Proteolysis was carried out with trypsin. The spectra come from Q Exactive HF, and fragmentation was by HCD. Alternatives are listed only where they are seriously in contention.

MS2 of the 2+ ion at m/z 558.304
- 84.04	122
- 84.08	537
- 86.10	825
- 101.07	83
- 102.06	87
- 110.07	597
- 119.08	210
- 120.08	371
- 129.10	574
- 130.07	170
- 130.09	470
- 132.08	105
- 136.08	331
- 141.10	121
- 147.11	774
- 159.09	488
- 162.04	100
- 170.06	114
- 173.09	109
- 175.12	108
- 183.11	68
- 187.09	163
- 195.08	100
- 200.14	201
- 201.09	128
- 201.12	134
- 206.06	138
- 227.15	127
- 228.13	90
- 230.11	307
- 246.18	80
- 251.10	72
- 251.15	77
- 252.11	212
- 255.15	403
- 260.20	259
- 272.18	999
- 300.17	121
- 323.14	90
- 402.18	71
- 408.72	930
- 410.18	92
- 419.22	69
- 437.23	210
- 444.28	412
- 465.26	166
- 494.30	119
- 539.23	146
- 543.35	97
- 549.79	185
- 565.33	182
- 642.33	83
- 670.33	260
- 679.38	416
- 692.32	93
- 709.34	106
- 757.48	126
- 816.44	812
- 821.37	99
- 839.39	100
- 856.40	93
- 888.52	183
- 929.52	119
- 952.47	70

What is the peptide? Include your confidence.
WIHNASFLK [very strong, 99%]

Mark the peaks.
y1 147.11, y2 260.20, y4 494.30, y5 565.33, y6 679.38, y7 816.44, y7 2+ 408.72, y8 929.52, y8 2+ 465.26, b2 300.17, b3 437.23, b6 709.34, b7 856.40, y1-H2O 129.10, y1-NH3 130.09, b3-H2O 419.22, b6-NH3 692.32, b8-NH3 952.47, a2 272.18, precursor-NH3 2+ 549.79, IH internal 251.15, HN internal 252.11, HNA internal 323.14, HNAS internal 410.18, immonium K-NH3 84.08, immonium L/I 86.10, immonium H 110.07, immonium F 120.08, immonium W 159.09

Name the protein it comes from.
Outer membrane protein (PBR_0332, D8DXY3), residues 953 to 961.